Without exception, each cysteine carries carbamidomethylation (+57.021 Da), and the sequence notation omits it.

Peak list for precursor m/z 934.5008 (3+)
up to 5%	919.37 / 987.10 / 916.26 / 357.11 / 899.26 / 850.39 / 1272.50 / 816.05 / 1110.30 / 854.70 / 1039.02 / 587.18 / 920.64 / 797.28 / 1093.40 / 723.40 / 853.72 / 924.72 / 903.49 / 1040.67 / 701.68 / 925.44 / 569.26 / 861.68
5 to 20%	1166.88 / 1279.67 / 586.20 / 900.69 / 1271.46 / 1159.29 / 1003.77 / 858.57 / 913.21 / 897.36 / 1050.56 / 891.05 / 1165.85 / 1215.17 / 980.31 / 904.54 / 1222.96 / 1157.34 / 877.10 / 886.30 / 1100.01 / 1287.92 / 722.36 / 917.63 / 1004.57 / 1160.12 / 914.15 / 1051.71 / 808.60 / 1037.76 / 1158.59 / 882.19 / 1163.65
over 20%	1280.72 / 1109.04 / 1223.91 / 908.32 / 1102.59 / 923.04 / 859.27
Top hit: LNKDDPIGNINLAMEIAEKHLDIPK
Estimated confidence: 0.99
Modifications: none | Chemical formula: C123H205N33O39S | Order taken from the database: L1-N2, P6-I7, G8-I10, N11-E15, A17-E18, H20-L21, P24-K25
Ion assignments: 357.11 y3 | 722.36 y6 | 850.39 y7 | 1050.56 y9 | 1163.65 y10 | 861.68 y15++ | 1003.77 y18++ | 1223.91 y22++ | 1287.92 y23++ | 586.20 b5 | 1040.67 b19++ | 1165.85 b21++ | 1279.67 b23++ | 891.05 y24-H2O+++ | 1109.04 b20++ or y20++ | 587.18 b5 13C | 1051.71 y9 13C

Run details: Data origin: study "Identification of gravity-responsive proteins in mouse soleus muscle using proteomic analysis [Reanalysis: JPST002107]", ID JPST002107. Origin (species): Mus musculus. Proteins were proteolysed with trypsin. The spectra come from LTQ Orbitrap Elite, and fragmentation was by CID. Fragment m/z values are accurate only to about 0.5.